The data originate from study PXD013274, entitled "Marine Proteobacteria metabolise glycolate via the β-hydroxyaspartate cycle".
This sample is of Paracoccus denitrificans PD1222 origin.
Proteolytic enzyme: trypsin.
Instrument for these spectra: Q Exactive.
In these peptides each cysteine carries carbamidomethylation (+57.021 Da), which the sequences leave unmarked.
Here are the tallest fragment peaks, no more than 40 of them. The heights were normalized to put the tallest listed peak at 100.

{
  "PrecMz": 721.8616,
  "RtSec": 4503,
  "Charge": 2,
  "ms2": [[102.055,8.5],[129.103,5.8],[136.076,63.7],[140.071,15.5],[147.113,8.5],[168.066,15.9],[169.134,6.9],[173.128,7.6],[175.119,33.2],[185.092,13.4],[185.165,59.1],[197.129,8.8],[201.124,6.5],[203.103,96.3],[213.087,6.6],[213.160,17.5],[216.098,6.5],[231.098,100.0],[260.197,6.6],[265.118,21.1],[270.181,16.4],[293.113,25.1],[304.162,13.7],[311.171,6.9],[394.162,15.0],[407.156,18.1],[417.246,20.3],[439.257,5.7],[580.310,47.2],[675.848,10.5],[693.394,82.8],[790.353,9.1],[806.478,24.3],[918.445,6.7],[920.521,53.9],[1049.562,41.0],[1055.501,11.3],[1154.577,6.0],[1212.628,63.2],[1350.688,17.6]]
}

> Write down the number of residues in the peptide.
11 amino acid residues.

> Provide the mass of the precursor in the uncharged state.
The neutral mass is 1441.709 Da, from (m/z − 1.00728) × 2.

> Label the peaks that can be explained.
imm E 102.055; imm Y 136.076; y1 175.119; a2 203.103; b2-H2O 213.087; b2 231.098; internal EY-CO 265.118; internal EY 293.113; y2 304.162; b3 394.162; internal YEN 407.156; y3 417.246; y4 580.310; y5 693.394; y6 806.478; y7 920.521; y8 1049.562; y9 1212.628

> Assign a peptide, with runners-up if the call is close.
TEYENILYLER
Certainty: firm, 99%

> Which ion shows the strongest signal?
Assignment for m/z 231.098: b2, i.e. the first 2 residues (TE), charge 1+.

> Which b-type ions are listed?
b2 and b3.

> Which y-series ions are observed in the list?
y1, y2, y3, y4, y5, y6, y7, y8 and y9.